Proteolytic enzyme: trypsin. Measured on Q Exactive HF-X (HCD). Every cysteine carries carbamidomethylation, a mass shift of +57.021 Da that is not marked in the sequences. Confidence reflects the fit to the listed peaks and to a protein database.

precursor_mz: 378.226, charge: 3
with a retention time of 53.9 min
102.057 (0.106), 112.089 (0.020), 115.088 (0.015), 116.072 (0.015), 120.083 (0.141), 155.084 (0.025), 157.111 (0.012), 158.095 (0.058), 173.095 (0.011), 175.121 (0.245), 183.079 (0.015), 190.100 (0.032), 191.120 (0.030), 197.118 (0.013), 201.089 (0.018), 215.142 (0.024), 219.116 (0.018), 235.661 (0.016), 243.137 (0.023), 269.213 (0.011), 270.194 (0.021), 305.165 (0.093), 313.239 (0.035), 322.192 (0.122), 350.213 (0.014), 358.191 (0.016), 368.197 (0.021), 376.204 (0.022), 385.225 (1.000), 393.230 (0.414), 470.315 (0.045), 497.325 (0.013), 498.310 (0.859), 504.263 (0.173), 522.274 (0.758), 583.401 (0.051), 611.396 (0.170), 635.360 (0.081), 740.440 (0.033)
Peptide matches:
* RLDILEAFR, probability 0.99
Share of listed intensity explained: 96% | Backbone bonds with an ion: 7 of 8 | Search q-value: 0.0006 | Order not shown by the fragments: R1-L2
Interpreted peaks: imm. E (102.06), imm. R-NH3 (112.09), imm. F (120.08), y1-H2O (157.11), y1-NH3 (158.10), int(EA-CO) (173.10), y1 (175.12), int(EA-H2O) (183.08), int(AF-CO) (191.12), y3²⁺ (197.12), int(EA) (201.09), int(LE-CO) (215.14), int(AF) (219.12), int(LE) (243.14), b2 (270.19), y2-NH3 (305.17), y2 (322.19), b3-NH3 (368.20), y3-NH3 (376.20), b3 (385.23), y3 (393.23), a4 (470.32), b4 (498.31), y4-H2O (504.26), y4 (522.27), a5 (583.40), b5 (611.40), y5 (635.36), b6 (740.44)